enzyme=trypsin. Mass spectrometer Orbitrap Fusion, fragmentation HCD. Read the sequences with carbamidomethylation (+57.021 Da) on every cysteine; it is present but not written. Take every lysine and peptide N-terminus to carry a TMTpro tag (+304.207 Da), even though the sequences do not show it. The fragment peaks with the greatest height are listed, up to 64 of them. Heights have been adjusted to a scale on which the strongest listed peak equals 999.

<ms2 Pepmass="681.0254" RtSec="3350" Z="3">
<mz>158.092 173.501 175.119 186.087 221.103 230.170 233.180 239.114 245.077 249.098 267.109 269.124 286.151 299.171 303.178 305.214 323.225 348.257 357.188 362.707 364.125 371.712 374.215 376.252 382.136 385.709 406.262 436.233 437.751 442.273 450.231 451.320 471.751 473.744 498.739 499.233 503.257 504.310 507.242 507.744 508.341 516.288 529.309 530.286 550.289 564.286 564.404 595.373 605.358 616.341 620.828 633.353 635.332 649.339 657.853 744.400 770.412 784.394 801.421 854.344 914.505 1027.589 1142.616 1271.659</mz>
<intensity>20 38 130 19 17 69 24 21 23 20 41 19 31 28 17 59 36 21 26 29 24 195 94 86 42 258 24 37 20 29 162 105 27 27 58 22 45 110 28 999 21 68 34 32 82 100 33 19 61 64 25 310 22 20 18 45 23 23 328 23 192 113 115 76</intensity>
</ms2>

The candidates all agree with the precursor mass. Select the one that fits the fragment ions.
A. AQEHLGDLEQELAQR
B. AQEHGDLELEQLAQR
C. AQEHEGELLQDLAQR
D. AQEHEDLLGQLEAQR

Option: D; peptide: AQEHEDLLGQLEAQR.

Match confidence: very strong
Annotation:
175.119: y1
303.178: y2
374.215: y3
503.257: y4
616.341: y5
744.400: y6
801.421: y7
914.505: y8
1027.589: y9
1142.616: y10
1271.659: y11
376.252: b1
504.310: b2
633.353: b3
770.412: b4
385.709: b4^2+
450.231: b5^2+
507.744: b6^2+
564.286: b7^2+
620.828: b8^2+
649.339: b9^2+
158.092: y1-NH3
286.151: y2-NH3
357.188: y3-NH3
784.394: y7-NH3
498.739: b6-H2O^2+
499.233: b6-NH3^2+
348.257: a1
605.358: a3
186.087: int(GQ)
239.114: int(EH-CO)
245.077: int(ED)
249.098: int(EH-H2O)
267.109: int(EH)
299.171: int(LGQ)
364.125: int(HED-H2O)
382.136: int(HED)
305.214: intact tag